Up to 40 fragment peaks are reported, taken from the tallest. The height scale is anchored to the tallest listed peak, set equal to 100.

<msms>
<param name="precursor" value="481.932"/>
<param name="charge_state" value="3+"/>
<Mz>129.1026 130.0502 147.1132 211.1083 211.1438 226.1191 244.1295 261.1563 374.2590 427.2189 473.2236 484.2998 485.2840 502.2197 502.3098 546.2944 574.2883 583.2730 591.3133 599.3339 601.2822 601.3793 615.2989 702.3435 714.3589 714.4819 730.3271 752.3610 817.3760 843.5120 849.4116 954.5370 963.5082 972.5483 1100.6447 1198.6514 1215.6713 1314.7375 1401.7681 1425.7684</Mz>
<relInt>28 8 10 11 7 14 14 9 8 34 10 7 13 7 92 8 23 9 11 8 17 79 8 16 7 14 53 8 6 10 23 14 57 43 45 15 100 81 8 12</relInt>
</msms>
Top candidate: (ac)-SVDKEELVQRAK [confident]
Mods: acetylation on the N-terminus | Calculated mass: 1442.7729 Da | Intensity explained: 69% | Bond coverage: 9 of 11 | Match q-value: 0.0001 | Measured neutral mass: 1442.774 Da | Order not fixed by the main ion series: Q9-A11
Matched peaks: y1-H2O = 129.1026; b1 = 130.0502; y1 = 147.1132; b2-H2O = 211.1083; internal DK = 244.1295; y4-H2O = 484.2998; y4-NH3 = 485.2840; y4 = 502.3098; b5-H2O = 583.2730; y10-H2O(2+) = 599.3339; b5 = 601.2822; y5 = 601.3793; b6 = 730.3271; y7 = 843.5120; y8-H2O = 954.5370; y8 = 972.5483; y9 = 1100.6447; y10-NH3 = 1198.6514; y10 = 1215.6713; y11 = 1314.7375

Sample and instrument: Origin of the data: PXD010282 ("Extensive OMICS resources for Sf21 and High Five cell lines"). Species in the dataset: Spodoptera frugiperda and Trichoplusia ni. Experimental condition: strain: High Five; material: cells; extract: tryptic peptides, high pH reversed-phase prefractionated; method: MaxQuant Andromeda peak list, HCD FTMS. Protein digestion was performed with trypsin. Charge deconvolution was applied to those fragments whose charge was readable.